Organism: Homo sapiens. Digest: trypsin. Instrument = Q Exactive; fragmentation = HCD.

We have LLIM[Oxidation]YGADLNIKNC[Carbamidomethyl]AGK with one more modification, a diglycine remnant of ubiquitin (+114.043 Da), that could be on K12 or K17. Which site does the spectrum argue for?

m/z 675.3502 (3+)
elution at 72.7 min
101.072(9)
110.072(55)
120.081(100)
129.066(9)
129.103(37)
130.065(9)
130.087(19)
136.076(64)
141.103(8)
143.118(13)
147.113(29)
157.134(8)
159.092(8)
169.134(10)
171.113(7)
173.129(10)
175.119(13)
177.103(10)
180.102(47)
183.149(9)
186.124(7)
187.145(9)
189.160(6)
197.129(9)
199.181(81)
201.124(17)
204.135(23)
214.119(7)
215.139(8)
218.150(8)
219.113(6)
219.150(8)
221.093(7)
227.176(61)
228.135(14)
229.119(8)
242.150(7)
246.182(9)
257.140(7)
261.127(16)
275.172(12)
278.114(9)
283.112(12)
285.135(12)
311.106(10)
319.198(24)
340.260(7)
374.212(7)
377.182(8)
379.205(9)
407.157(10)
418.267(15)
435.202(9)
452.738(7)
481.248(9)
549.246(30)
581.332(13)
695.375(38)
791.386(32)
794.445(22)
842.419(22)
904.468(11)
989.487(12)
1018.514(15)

y1 at 147.113, y2 at 204.135 and y3 at 275.172 can be explained by K12 but not by K17. The site is K12, that is, LLIM[Oxidation]YGADLNIK[GG]NC[Carbamidomethyl]AGK.

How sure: 0.99
Annotated peaks: y1-H2O 129.10, y1-NH3 130.09, imm Y 136.08, y1 147.11, y2-H2O 186.12, a2 199.18, y2 204.14, b2 227.18, y3 275.17, b3 340.26, internal LIM[Oxidation] 374.21, internal YGAD 407.16, y4 435.20, y7(2+) 452.74, y5 549.25, y6 791.39, y7 904.47, y8 1018.51